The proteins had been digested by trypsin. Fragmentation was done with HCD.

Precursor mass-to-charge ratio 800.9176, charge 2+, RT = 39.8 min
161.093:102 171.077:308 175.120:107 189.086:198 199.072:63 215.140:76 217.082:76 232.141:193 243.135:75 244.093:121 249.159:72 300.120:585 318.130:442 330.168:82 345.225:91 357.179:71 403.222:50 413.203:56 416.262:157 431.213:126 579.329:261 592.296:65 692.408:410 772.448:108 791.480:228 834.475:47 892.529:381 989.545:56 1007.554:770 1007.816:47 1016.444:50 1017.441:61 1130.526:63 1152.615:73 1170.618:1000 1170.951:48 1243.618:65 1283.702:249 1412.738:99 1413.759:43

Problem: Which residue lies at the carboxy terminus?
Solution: It is arginine (R).

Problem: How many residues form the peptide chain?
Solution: Residues: 14.

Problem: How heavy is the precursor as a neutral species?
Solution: Applying (m/z − 1.00728) × 2 yields 1599.821 Da.

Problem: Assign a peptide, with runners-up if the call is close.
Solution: TSELYDTVLYAIGR (confident)

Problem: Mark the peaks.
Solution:
1170.618 y_10
1007.554 y_9
300.120 b_3-H2O
318.130 b_3
692.408 y_6
892.529 y_8
171.077 b_2-H2O
579.329 y_5
1283.702 y_11
791.480 y_7
189.086 b_2
232.141 y_2
416.262 y_4
431.213 b_4
175.120 y_1
161.093 a_2
1412.738 y_12
345.225 y_3
330.168 int SEL
215.140 int EL-CO
217.082 int SE
243.135 int EL
1152.615 y_10-H2O
199.072 int SE-H2O
989.545 y_9-H2O
413.203 b_4-H2O
403.222 a_4

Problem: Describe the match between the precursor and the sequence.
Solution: The theoretical value, m/z 800.9145, yields a relative error of +3.9 ppm.

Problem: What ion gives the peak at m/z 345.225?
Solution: The peak at m/z 345.225 is assigned to y_3, which represents the last 3 residues (IGR), charge 1+.